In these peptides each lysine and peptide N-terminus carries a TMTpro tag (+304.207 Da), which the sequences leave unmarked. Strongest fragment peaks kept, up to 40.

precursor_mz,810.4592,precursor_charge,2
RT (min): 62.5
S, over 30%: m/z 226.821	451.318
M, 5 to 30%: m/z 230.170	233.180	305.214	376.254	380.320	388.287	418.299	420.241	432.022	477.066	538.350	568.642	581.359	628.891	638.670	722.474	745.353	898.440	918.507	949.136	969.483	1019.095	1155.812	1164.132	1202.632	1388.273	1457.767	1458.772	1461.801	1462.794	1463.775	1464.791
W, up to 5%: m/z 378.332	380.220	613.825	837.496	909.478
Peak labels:
y1: 451.318
b1: 418.299
intact tag: 305.214
b5: 898.440
y2: 538.350
b2: 581.359
b6: 969.483
y4: 722.474
y5: 837.496
Putative peptide: LYSDDALSK (0.99)
Precursor error: -1.5 ppm; Intensity explained: 27%; Source protein: peptidylprolyl isomerase (ppiD, Q6MRQ5); Protein positions: 168-176; Organism: Bdellovibrio bacteriovorus; Neutral mass: 1618.904 Da

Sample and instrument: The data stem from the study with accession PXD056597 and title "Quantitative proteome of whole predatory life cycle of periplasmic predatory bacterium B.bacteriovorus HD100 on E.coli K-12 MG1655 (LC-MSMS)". Organism of origin: Bdellovibrio bacteriovorus HD100. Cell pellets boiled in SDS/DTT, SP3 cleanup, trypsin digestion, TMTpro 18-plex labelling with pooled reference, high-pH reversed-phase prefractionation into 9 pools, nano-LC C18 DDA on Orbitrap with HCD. Experimental condition: strain: HD100 and K-12 MG1655; material: cell pellet; genotype: wild type; medium: Ca/HEPES buffer. Proteins were digested with trypsin. The experiment used Orbitrap Fusion Lumos as its mass spectrometer.